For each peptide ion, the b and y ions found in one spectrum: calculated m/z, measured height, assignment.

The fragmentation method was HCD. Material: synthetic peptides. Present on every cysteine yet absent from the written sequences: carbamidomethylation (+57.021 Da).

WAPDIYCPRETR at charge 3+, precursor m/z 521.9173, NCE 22
175.119 0.01 (y1)
258.124 0.20 (b2)
276.167 0.02 (y2)
329.685 0.01 (y5++)
355.176 0.01 (b3)
405.209 0.01 (y3)
409.701 0.01 (y6++)
491.232 0.05 (y7++)
547.774 0.06 (y8++)
583.287 0.01 (b5)
605.288 0.04 (y9++)
644.793 0.01 (b10++)
653.814 1.00 (y10++)
658.363 0.01 (y5)
689.333 0.08 (y11++)

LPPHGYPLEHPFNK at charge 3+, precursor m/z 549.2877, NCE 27
211.144 0.25 (b2)
261.156 0.05 (y2)
321.672 0.07 (y5++)
381.700 0.04 (b7++)
491.261 0.09 (y8++)
505.277 0.26 (y4)
571.293 0.05 (b10++)
601.304 0.11 (y10++)
642.336 0.07 (y5)
665.341 0.07 (b6)
669.833 0.20 (y11++)
718.359 1.00 (y12++)
766.886 0.16 (y13++)
771.378 0.05 (y6)
981.515 0.15 (y8)
1201.600 0.14 (y10)

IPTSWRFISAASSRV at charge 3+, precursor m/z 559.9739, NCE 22
118.086 0.09 (y1)
211.144 0.16 (b2)
260.148 0.02 (y5++)
312.192 0.04 (b3)
339.182 0.03 (y7++)
444.740 0.07 (b7++)
448.251 0.09 (y4)
501.282 0.23 (b8++)
519.289 0.13 (y5)
544.798 0.06 (b9++)
547.309 0.03 (y10++)
580.317 0.07 (b10++)
590.326 0.05 (y6)
615.835 0.03 (b11++)
640.349 0.10 (y11++)
677.358 0.16 (y7)
683.865 0.24 (y12++)
734.389 1.00 (y13++)
782.915 0.91 (y14++)

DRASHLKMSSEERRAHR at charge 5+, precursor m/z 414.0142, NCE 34
175.119 0.75 (y1)
192.111 0.02 (y3++)
232.477 0.28 (y5+++)
272.135 0.07 (b2)
275.491 0.90 (y6+++)
284.135 0.44 (b5++)
312.178 0.08 (y2)
340.677 0.05 (b6++)
343.172 0.10 (b3)
348.212 0.17 (y5++)
376.527 0.14 (y9+++)
383.215 0.12 (y3)
404.725 0.17 (b7++)
412.734 0.09 (y6++)
414.868 0.03 (b11+++)
420.207 0.88 (y10+++)
430.204 0.42 (b4)
462.905 1.00 (y11+++)
470.245 0.07 (b8++)
500.600 0.41 (y12+++)
513.761 0.03 (b9++)
520.771 0.03 (y8++)
546.286 0.03 (y13+++)
557.277 0.04 (b10++)
564.287 0.33 (y9++)
567.263 0.82 (b5)
621.798 0.24 (b11++)
629.807 0.42 (y10++)
631.315 0.06 (b16+++)
680.347 0.15 (b6)
693.855 0.07 (y11++)

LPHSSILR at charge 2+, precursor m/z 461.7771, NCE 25
175.119 0.02 (y1)
211.144 0.04 (b2)
348.203 0.05 (b3)
356.709 1.00 (y6++)
401.287 0.01 (y3)
405.235 0.44 (y7++)
435.235 0.01 (b4)
488.319 0.03 (y4)
575.351 0.14 (y5)
712.410 0.16 (y6)
809.463 0.03 (y7)

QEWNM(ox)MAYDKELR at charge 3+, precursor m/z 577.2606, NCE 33
175.119 0.60 (y1)
258.108 0.07 (b2)
273.174 0.06 (y4++)
288.203 0.78 (y2)
412.219 0.52 (y6++)
417.246 0.32 (y3)
447.738 0.36 (y7++)
513.258 0.21 (y8++)
586.776 0.29 (y9++)
643.797 0.44 (y10++)
660.367 0.69 (y5)
736.837 0.13 (y11++)
823.431 1.00 (y6)
894.468 0.95 (y7)
1025.508 0.46 (y8)

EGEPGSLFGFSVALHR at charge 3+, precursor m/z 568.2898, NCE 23
175.119 0.01 (y1)
187.071 0.04 (b2)
248.653 0.01 (y4++)
298.187 0.01 (y5++)
312.178 0.02 (y2)
316.114 0.11 (b3)
341.703 0.02 (y6++)
415.238 0.01 (y7++)
425.262 0.02 (y3)
443.748 0.05 (y8++)
470.188 0.01 (b5)
496.299 0.04 (y4)
517.283 0.11 (y9++)
557.220 0.01 (b6)
573.825 0.11 (y10++)
595.367 0.01 (y5)
617.341 0.08 (y11++)
645.851 0.19 (y12++)
670.304 0.01 (b7)
682.399 0.03 (y6)
694.378 1.00 (y13++)
758.899 0.02 (y14++)
787.410 0.02 (y15++)
817.373 0.01 (b8)
829.468 0.01 (y7)
874.394 0.01 (b9)
886.489 0.02 (y8)
1033.558 0.01 (y9)

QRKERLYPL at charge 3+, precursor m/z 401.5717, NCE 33
132.102 0.01 (y1)
229.155 0.25 (y2)
285.167 0.01 (b2)
349.706 0.25 (b5++)
406.248 0.28 (b6++)
413.262 0.01 (b3)
487.780 1.00 (b7++)
536.307 0.02 (b8++)
542.305 0.02 (b4)
811.490 0.01 (b6)